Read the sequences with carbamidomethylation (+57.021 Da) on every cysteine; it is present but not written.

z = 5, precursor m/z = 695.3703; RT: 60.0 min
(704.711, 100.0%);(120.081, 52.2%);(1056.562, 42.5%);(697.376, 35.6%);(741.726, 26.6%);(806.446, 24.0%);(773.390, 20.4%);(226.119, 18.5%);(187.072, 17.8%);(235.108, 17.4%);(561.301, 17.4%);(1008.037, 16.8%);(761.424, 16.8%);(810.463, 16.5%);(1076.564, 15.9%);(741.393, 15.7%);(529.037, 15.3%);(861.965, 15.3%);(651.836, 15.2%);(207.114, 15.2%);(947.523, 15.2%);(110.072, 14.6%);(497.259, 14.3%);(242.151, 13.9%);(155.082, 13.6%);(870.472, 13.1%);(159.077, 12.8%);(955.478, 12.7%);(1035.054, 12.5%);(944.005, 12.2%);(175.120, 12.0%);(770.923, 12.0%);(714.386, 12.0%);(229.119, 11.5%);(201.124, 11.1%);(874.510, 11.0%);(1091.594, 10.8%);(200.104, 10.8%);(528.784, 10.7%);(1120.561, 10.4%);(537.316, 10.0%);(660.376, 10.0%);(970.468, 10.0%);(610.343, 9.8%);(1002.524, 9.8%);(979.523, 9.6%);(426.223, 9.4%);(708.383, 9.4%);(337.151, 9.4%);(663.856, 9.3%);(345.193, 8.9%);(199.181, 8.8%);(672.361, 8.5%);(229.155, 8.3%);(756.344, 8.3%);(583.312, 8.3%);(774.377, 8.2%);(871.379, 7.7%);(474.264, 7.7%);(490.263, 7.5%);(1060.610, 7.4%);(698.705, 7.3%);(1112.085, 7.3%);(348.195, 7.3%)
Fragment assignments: 110.072 [immonium H]; 120.081 [immonium F]; 155.082 [int PG]; 175.120 [y1]; 200.104 [int QA]; 201.124 [a2]; 207.114 [int SF-CO]; 226.119 [int QP]; 229.119 [b2]; 235.108 [int SF]; 242.151 [int LQ]; 348.195 [int ISF]; 426.223 [y3]; 474.264 [y8++]; 497.259 [y4]; 610.343 [y5]; 663.856 [y11++]; 672.361 [y18+++]; 697.376 [y6]; 704.711 [y19+++]; 714.386 [y12++]; 756.344 [b7-NH3]; 770.923 [y13++]; 806.446 [y14++]; 810.463 [y7]; 861.965 [y15-NH3++]; 870.472 [y15++]; 944.005 [y16++]; 947.523 [y8]; 955.478 [b9-H2O]; 979.523 [y17++]; 1008.037 [y18++]; 1056.562 [y19++]; 1076.564 [y9]; 1112.085 [y20-NH3++]; 1120.561 [b10]
Candidate sequences: {"LDLSTNEISFLQPGAFQALTHLEHLSLAHNR": 0.99}
Modified residues: none
Elemental formula: C155H242N44O47
Monoisotopic mass: 3471.7899 Da
Error: +7.3 ppm
Share of listed intensity explained: 66%
Bonds covered: 19 of 30
Protein match: Transforming growth factor beta activator LRRC32 (LRRC32, Q14392)
Protein positions: 78-108
Organism: Homo sapiens
Observed mass: 3471.815 Da
Stretches of unproven order: L1-D2, L3-F10, L11-Q12, H21-L22, H29-N30

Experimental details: Sample organism: Homo sapiens. These are HCD spectra.